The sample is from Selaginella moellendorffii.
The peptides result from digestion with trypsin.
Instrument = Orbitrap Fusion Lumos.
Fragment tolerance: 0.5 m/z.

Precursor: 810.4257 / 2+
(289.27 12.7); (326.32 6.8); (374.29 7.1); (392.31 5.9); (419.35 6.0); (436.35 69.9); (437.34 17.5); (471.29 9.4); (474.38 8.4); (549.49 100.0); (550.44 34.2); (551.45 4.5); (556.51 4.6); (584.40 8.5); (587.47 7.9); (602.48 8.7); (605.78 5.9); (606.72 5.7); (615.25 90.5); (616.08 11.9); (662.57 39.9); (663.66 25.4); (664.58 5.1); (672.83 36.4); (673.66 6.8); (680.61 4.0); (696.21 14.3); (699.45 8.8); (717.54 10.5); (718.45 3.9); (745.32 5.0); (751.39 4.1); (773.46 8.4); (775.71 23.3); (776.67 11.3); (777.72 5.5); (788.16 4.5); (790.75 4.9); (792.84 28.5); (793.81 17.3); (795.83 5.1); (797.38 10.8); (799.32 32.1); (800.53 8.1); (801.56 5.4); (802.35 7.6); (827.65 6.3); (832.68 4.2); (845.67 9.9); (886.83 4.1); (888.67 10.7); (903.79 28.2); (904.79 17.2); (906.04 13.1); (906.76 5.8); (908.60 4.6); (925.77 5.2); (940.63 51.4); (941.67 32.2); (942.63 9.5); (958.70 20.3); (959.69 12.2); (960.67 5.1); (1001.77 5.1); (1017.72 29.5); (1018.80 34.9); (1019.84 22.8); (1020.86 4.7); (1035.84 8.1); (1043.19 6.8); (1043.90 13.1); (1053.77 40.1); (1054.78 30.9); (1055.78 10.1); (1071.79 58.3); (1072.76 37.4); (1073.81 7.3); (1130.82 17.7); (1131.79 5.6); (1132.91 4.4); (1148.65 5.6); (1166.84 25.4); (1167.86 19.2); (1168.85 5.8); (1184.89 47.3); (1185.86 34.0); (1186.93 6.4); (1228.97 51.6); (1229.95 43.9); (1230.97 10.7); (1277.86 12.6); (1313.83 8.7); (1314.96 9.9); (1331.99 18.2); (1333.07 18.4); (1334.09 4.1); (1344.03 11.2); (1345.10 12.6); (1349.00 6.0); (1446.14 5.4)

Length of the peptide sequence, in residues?
A total of 13 residues.

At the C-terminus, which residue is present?
That is arginine (R).

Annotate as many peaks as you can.
289.27 y2 | 374.29 b3-H2O | 392.31 b3 | 419.35 y3-NH3 | 436.35 y3 | 437.34 y3 M+1 | 549.49 y4 | 550.44 y4 M+1 | 584.40 b5-H2O | 602.48 b5 | 615.25 y10++ | 662.57 y5 | 672.83 y11++ | 699.45 b6-H2O | 717.54 b6 | 718.45 b6 M+1 | 775.71 y6 | 776.67 y6 M+1 | 827.65 b7-H2O | 845.67 b7 | 903.79 y7 | 904.79 y7 M+1 | 940.63 b8-H2O | 941.67 b8-H2O M+1 | 958.70 b8 | 959.69 b8 M+1 | 1001.77 y8-NH3 | 1018.80 y8 | 1019.84 y8 M+1 | 1053.77 b9-H2O | 1054.78 b9-H2O M+1 | 1071.79 b9 | 1072.76 b9 M+1 | 1166.84 b10-H2O | 1167.86 b10-H2O M+1 | 1184.89 b10 | 1185.86 b10 M+1 | 1228.97 y10 | 1229.95 y10 M+1 | 1313.83 b11-H2O | 1314.96 b11-NH3 | 1331.99 b11 | 1333.07 b11 M+1 | 1344.03 y11

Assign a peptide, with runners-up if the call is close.
EFDPLDQLLLFNR
Certainty: very strong

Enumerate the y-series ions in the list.
y2, y3, y4, y5, y6, y7, y8, y10 and y11.